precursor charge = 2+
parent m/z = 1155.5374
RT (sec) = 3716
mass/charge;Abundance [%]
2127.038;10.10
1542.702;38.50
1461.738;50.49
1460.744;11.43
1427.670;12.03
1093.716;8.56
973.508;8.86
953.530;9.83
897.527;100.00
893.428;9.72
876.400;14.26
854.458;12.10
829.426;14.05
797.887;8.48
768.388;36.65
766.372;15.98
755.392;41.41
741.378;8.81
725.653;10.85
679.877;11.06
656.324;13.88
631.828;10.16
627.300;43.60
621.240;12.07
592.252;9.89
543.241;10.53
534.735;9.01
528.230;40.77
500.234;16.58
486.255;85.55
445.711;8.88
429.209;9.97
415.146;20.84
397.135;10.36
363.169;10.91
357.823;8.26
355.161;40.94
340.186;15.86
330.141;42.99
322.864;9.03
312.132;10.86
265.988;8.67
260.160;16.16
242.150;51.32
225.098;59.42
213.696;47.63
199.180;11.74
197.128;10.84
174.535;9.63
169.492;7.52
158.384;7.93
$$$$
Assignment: KEIEEHC(cam)SMLGLDPEIVSHS (confidence 90%)
PTMs: carbamidomethylation on C7
Elemental formula: C97H156N26O35S2
Monoisotopic mass: 2309.0668 Da
Precursor mass error: -2.8 ppm
Explained intensity: 22%
Source protein: Elongation factor 3A (YEF3, P16521)
Taxon: Saccharomyces cerevisiae
Neutral mass: 2309.060 Da
Cleavage: one end was not made by the enzyme
Order not fixed by the main ion series: K1-H6, C7-L12, P14-I16, S18-S20
Ion assignments:
* 225.10 = y2-H2O
* 330.14 = y3
* 1542.70 = b13
* 768.39 = y7
* 766.37 = b6
* 340.19 = internal PEI
* 1427.67 = b12
* 312.13 = y3-H2O
* 429.21 = y4

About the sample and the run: Sample origin: Saccharomyces cerevisiae. Experimental condition: medium: YPD. The peptides result from digestion with trypsin. The spectra were recorded on Q Exactive HF.